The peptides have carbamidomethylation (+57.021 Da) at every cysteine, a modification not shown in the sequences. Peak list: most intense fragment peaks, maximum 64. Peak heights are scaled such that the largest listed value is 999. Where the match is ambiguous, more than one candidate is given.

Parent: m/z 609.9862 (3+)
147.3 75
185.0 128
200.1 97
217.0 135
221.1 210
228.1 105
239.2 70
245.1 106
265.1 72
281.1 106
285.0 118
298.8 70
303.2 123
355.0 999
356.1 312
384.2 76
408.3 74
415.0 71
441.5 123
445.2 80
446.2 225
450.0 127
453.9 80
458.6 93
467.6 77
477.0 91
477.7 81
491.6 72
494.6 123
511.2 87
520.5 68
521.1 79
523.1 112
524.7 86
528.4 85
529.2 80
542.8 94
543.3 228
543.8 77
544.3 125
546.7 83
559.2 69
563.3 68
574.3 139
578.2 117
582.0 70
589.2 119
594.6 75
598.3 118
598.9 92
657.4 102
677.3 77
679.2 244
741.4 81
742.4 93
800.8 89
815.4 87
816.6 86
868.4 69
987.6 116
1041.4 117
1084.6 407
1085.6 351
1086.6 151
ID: DENLGSQPTALQKPTTK
Probability: 99%
Not ruled out: none found
Calculated mass: 1826.9374 Da
Explained intensity: 31%
Cleavages seen: 9 of 16
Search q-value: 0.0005
Order taken from the database: D1-E2, N3-L4, S6-Q7, T9-A10, L11-Q12, P14-T16
Peaks accounted for:
147.3 y1+
217.0 a2+
245.1 b2+
265.1 b5++
408.3 y7++
446.2 y4+
494.6 y9++
511.2 b5-H2O+
543.3 y10++
574.3 y5+
679.2 y13++
815.4 y7+
868.4 y8-H2O+
987.6 y9+
1084.6 y10+
1085.6 y10+ M+1

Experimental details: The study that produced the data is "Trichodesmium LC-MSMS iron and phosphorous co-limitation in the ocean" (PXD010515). Sample species: Trichodesmium erythraeum IMS101. Sample details: strain: IMS101. Proteolysis was carried out with trypsin. Measurements were performed with Orbitrap Fusion as the instrument. Fragment m/z values are accurate only to about 0.5.